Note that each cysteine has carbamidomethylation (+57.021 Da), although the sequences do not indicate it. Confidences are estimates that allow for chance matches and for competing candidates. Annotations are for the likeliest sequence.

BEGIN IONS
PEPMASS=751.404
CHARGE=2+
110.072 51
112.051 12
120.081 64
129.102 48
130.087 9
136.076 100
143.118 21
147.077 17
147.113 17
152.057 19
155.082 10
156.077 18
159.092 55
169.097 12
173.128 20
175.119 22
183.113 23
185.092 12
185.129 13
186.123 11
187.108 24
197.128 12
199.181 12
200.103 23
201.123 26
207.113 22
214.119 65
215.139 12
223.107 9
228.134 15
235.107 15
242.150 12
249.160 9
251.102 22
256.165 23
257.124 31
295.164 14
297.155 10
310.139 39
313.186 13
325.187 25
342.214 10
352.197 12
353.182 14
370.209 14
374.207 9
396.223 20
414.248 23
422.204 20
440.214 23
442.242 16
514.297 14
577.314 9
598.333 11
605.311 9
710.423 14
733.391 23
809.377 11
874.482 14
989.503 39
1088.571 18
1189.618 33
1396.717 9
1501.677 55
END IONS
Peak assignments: 136.076 -> imm. Y, 169.097 -> y2-H2O+, 186.123 -> a2+, 187.108 -> y2+, 214.119 -> b2+, 313.186 -> b3+, 353.182 -> int(PASP), 396.223 -> b4-H2O+, 598.333 -> y6+, 874.482 -> y8+, 989.503 -> y9+, 1088.571 -> y10+, 1189.618 -> y11+
Sequence: VNVTVDYIRPASPA (0.99)
Share of listed intensity explained: 27%
Bonds covered: 7 of 13
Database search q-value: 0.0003
Protein match: Staphylococcal nuclease domain-containing protein 1 (Snd1, Q78PY7)
Species: Mus musculus
Cleavage: one end was not made by the enzyme

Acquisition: Biological source: Mus musculus. Conditions of this sample: strain: NOD; material: pancreatic islets. Proteolysis: trypsin. The instrument in this experiment was timsTOF. These are deconvoluted peaks, so an ion of higher charge, the precursor included, can appear at its 1+ m/z.